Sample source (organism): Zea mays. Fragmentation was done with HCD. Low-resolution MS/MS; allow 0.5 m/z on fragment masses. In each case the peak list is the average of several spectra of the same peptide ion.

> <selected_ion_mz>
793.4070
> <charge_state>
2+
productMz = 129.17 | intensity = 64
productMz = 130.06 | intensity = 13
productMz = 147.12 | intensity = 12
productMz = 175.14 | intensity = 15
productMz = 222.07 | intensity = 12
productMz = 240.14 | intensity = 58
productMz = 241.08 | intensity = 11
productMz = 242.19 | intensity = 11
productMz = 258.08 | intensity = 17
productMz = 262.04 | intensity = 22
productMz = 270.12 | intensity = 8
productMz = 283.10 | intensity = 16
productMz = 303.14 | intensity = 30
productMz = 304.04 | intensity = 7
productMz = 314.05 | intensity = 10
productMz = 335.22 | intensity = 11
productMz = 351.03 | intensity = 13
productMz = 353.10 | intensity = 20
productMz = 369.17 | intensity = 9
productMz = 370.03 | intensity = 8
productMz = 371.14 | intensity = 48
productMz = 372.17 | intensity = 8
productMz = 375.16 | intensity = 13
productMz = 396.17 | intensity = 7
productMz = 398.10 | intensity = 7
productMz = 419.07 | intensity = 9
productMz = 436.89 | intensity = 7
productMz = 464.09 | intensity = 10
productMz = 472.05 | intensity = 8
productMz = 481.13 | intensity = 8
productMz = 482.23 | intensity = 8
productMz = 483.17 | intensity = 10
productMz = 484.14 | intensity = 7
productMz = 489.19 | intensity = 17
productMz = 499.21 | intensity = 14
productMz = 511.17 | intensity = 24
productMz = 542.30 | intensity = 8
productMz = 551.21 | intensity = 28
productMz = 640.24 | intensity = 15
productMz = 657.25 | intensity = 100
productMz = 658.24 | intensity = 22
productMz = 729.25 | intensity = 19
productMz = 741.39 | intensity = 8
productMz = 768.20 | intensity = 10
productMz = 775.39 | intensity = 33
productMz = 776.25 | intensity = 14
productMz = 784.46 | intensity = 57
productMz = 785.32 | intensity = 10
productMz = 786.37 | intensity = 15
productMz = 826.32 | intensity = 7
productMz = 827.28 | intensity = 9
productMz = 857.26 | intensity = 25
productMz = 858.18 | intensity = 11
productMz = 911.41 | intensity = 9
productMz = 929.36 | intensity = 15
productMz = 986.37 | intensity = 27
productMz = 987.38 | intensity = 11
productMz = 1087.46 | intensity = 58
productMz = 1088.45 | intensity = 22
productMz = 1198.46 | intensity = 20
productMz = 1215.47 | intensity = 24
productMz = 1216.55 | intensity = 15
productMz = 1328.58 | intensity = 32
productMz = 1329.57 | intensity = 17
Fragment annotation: 147.12 = y(1), 262.04 = y(2), 375.16 = y(3), 489.19 = y(4), 657.25 = y(6), 786.37 = y(7), 857.26 = y(8), 986.37 = y(9), 1087.46 = y(10), 1215.47 = y(11), 1328.58 = y(12), 258.08 = b(2), 371.14 = b(3), 499.21 = b(4), 729.25 = b(6), 929.36 = b(8), 472.05 = y(4)-NH3, 542.30 = y(5)-H2O, 640.24 = y(6)-NH3, 1198.46 = y(11)-NH3, 240.14 = b(2)-H2O, 353.10 = b(3)-H2O, 481.13 = b(4)-H2O, 482.23 = b(4)-NH3, 911.41 = b(8)-H2O, 784.46 = precursor-H2O^2, 372.17 = b(3) isotope, 658.24 = y(6) isotope, 858.18 = y(8) isotope, 987.38 = y(9) isotope, 1088.45 = y(10) isotope, 1216.55 = y(11) isotope, 1329.57 = y(12) isotope
Sequence: EKLQTEAEPANLDK
Match probability: 0.99
Alternatives: none
Modifications: none
Molecular formula: C67H112N18O26
Calculated mass: 1584.7995 Da
Intensity explained: 64%
Protein match: Bifunctional aspartokinase/homoserine dehydrogenase 1, chloroplastic (AKHSDH1, P49079)
Protein positions: 620-633
Species: Zea mays
Order taken from the database: E1-K2, P9-A10